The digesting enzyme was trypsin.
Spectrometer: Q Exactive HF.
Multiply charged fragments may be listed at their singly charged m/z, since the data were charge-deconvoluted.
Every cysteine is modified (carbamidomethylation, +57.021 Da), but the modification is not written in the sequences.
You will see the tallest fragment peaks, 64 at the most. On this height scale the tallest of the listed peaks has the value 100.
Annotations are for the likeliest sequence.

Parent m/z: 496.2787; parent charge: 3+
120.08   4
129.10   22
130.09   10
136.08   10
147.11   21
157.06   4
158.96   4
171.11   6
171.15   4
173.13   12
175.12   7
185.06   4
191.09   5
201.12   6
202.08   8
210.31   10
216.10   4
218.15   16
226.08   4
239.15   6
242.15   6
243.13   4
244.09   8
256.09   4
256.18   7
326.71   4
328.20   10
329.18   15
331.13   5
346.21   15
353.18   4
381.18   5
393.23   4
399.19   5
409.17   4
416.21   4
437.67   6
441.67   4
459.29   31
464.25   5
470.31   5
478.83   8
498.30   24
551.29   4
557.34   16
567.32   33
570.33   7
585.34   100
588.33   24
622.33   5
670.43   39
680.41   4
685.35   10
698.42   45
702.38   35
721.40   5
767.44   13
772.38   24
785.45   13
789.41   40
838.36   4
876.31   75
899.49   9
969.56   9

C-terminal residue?
K, lysine.

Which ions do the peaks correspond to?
{"y1": 147.11, "y2": 218.15, "y3": 346.21, "y4": 459.29, "y5": 588.33, "y6": 702.38, "y7": 789.41, "b2": 256.18, "b4": 498.30, "b5": 585.34, "b6": 698.42, "b7": 785.45, "b7(2+)": 393.23, "b8": 899.49, "y1-H2O": 129.10, "y1-NH3": 130.09, "y2-NH3": 201.12, "y3-H2O": 328.20, "y3-NH3": 329.18, "y5-H2O": 570.33, "y6-NH3": 685.35, "y7-NH3": 772.38, "b2-NH3": 239.15, "b2-NH3(2+)": 120.08, "b5-H2O": 567.32, "b6-H2O": 680.41, "b7-H2O": 767.44, "a4": 470.31, "a5": 557.34, "a6": 670.43, "int(SN)": 202.08, "int(NE-CO)": 216.10, "int(NE-H2O)": 226.08, "int(LQ)": 242.15, "int(LE)": 243.13, "int(NE)": 244.09, "int(SNE)": 331.13}

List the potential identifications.
VRLESLSNELQAK
Confidence: 0.99